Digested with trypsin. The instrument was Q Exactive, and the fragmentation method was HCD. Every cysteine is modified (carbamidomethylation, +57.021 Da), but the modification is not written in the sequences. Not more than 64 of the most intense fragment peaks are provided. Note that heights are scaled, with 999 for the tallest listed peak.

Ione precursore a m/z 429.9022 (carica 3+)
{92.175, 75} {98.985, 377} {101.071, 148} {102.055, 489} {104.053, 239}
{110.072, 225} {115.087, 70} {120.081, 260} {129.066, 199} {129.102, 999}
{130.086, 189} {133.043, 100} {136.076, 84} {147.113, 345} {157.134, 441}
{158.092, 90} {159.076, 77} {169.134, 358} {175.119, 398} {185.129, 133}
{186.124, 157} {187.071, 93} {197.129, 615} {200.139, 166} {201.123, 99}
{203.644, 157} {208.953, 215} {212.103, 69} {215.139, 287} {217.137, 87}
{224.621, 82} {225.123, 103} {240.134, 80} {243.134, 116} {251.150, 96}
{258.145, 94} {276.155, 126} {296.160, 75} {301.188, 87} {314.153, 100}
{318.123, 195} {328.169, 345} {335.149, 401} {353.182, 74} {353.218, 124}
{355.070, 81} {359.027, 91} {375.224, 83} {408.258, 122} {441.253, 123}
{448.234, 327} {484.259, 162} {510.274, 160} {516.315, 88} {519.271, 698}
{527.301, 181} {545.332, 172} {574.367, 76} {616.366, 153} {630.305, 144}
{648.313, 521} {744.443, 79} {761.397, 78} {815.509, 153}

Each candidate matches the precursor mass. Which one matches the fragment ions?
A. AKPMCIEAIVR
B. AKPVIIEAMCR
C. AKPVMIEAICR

C, which is AKPVMIEAICR. Matches among the b and y ions: 2 for A, 3 for B and 9 for C.

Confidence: 99%
Annotated peaks: 175.12 is y1, 335.15 is y2, 448.23 is y3, 224.62 is y3(2+), 519.27 is y4, 648.31 is y5, 761.40 is y6, 200.14 is b2, 527.30 is b5, 158.09 is y1-17, 318.12 is y2-17, 630.31 is y5-18, 510.27 is b5-17, 328.17 is int PVM, 441.25 is int PVMI, 102.06 is Imm-E, 104.05 is Imm-M, 133.04 is Imm-C(cam)